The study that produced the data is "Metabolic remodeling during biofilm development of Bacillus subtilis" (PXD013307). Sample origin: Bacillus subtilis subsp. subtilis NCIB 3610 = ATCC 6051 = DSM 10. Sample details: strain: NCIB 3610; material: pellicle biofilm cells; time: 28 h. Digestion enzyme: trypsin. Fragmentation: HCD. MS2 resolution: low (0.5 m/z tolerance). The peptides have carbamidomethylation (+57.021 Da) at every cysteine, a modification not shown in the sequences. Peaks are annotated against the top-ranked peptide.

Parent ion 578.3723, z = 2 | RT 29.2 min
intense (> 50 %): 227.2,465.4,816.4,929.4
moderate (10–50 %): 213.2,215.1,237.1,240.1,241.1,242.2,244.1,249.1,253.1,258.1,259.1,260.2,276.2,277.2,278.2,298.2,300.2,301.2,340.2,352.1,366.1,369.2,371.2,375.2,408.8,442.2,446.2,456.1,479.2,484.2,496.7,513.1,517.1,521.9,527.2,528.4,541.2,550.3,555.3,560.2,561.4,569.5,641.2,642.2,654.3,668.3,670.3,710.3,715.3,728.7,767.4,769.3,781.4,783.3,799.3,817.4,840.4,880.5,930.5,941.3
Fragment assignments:
- y2 +EK, 276.2
- y3 +V, 375.2
- y4 +A, 446.2
- y5 +A, 517.1
- y6 +K[Butyryl], 715.3
- y7 +T, 816.4
- y7^2, 408.8
- y8 +I, 929.4
- y8^2, 465.4
- y9^2 +L, 521.9
- b2 +LL, 227.2
- b3 +I, 340.2
- b6 +TK[Butyryl]A, 710.3
- b7 +A, 781.4
- b8 +V, 880.5
- precursor-H2O^2, 569.5
- y7+i, 817.4
- y8+i, 930.5
Likeliest peptide: LLITK[Butyryl]AAVEK (very likely, 85%)
Modifications: butyrylation on K5; Formula: C54H98N12O15; Error: +2.2 ppm; Share of listed intensity explained: 44%; Backbone bonds with an ion: 8 of 9; Protein match: Large ribosomal subunit protein uL4 (rplD, P42921); Precursor neutral mass: 1154.730 Da